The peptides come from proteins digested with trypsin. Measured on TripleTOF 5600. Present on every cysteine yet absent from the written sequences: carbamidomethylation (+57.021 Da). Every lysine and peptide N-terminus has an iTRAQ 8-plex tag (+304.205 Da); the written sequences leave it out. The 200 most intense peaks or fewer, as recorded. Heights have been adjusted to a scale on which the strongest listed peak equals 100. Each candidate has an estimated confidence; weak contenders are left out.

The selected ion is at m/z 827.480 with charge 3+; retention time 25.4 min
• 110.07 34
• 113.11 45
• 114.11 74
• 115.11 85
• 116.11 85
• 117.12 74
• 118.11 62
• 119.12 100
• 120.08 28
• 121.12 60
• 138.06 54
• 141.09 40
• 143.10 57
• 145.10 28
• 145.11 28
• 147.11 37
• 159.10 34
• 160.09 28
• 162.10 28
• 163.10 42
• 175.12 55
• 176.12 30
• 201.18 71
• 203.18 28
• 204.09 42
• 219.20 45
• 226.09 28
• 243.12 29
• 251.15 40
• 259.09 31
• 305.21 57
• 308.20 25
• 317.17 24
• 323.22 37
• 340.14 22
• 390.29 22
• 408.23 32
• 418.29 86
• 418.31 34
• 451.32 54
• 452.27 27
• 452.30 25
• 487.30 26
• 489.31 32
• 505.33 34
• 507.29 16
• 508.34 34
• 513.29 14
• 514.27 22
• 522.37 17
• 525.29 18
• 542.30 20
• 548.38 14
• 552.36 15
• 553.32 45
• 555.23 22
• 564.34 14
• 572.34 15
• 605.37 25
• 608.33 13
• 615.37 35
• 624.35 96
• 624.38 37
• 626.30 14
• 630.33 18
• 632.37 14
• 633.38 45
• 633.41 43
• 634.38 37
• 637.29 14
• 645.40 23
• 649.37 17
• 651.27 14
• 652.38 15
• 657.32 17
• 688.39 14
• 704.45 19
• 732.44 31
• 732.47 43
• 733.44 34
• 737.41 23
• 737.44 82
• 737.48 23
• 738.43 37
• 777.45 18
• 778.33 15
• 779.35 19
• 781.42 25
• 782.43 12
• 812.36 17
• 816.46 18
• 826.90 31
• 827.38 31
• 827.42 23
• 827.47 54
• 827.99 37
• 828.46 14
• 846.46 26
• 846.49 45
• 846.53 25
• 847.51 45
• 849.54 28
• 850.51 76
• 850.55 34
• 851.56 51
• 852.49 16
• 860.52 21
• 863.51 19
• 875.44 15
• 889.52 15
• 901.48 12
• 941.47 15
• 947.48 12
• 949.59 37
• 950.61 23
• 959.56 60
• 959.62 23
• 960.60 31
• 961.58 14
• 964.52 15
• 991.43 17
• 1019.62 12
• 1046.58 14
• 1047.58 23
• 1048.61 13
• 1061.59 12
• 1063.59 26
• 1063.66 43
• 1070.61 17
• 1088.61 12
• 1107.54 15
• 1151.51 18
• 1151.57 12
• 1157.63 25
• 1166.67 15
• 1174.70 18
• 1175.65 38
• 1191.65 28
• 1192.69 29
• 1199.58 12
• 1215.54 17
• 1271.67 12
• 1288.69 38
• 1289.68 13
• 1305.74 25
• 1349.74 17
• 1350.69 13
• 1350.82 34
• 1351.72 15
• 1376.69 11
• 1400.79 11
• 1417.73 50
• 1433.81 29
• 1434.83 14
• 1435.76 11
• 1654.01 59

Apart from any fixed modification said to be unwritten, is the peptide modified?
Negative.

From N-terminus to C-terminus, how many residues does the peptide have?
Length: 19 residues.

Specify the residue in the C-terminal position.
Residue: arginine (R).

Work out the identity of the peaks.
ion	m/z
y1	175.12
y4	553.32
y5	624.35
y6	737.44
y7	850.51
y8	949.59
y9	1063.66
y11	1305.74
b1	418.29
b2	505.33
b3	633.38
b4	732.47
b5	846.49
b8	1175.65
b10	1417.73
y3-NH3	408.23
y11-NH3	1288.69
b3-H2O	615.37
b8-H2O	1157.63
b9-H2O	1271.67
immonium H	110.07
intact tag	305.21
reporter	113.11
reporter	114.11
reporter	115.11
reporter	116.11
reporter	117.12
reporter	118.11
reporter	119.12

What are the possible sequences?
LSQVNISENQNVIIAQHIR 0.99

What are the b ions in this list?
b1, b2, b3, b4, b5, b8 and b10.

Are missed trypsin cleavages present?
No missed sites.